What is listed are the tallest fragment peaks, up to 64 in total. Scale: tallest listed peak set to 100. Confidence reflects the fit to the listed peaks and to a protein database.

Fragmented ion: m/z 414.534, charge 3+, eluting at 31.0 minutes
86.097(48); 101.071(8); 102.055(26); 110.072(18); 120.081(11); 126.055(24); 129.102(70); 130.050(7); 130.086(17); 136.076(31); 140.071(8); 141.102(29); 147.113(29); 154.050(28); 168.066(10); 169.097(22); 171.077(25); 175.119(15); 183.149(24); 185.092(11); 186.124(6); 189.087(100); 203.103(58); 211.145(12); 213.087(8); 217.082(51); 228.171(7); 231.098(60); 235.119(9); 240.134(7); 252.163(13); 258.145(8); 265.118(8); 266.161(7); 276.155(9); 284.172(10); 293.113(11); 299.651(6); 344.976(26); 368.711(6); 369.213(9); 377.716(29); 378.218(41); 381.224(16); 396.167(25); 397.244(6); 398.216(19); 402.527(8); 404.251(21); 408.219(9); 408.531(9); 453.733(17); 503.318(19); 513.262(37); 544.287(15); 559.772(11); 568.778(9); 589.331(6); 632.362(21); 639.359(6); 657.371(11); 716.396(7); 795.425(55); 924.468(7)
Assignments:
* 147.113 = y1 +K
* 276.155 = y2 +E
* 404.251 = y3 +K
* 503.318 = y4 +V
* 252.163 = y4(2+)
* 632.362 = y5 +E
* 795.425 = y6 +Y
* 398.216 = y6(2+)
* 924.468 = y7 +E
* 513.262 = y8(2+) +T
* 217.082 = b2 +SE
* 129.102 = y1-H2O
* 130.086 = y1-NH3
* 258.145 = y2-H2O
* 453.733 = y7-H2O(2+)
* 568.778 = y9-H2O(2+)
* 189.087 = a2
* 408.531 = prec-H2O(3+)
* 102.055 = E immonium
* 136.076 = Y immonium
ID: SETEYEVKEK
P(correct): 0.99
Elemental formula: C53H84N12O22
Calculated monoisotopic mass: 1240.5823 Da
Matched intensity: 44%
Bonds covered: 8 of 9
Protein match: Isoleucine--tRNA ligase, cytoplasmic (IleRS, Q8MSW0)

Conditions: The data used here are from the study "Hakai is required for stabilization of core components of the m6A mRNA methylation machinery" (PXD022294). The biological material was derived from Drosophila melanogaster. Sample details: strain: S2R+; material: cells; genotype: control knockdown (lacZ dsRNA). The proteins had been digested by trypsin. The spectra come from Q Exactive Plus, and fragmentation was by HCD.